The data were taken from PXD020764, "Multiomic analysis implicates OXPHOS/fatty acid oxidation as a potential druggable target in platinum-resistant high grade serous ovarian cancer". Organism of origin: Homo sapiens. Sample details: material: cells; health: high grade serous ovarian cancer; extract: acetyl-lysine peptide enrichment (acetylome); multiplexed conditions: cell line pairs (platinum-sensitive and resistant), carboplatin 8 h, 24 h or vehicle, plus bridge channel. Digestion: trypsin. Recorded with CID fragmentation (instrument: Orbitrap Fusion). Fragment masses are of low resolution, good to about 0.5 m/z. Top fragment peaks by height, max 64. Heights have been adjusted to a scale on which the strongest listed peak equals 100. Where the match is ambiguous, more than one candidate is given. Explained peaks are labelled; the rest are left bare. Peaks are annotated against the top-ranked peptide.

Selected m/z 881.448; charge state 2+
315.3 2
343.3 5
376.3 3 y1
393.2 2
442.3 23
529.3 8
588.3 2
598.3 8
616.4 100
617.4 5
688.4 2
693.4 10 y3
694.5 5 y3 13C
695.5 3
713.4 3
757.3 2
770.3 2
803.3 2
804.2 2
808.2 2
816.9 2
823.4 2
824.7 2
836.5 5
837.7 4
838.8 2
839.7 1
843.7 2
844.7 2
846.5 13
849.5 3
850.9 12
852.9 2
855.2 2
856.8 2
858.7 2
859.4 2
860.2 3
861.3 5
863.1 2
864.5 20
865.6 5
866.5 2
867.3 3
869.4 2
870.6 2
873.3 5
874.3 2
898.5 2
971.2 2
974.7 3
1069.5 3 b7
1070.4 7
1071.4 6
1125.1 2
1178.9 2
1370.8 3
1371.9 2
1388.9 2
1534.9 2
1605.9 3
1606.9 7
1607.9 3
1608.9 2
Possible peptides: {"(+229.16)-YSC(+57.02)QEGDK(+42.01)FK(+229.16)": "strong, 90%"}
Elemental formula: C72[13C]8H122N16[15N]2O24S
Calculated mass: 1760.8809 Da
Matched intensity: 6%
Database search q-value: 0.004
Species: Homo sapiens
Precursor neutral mass: 1760.881 Da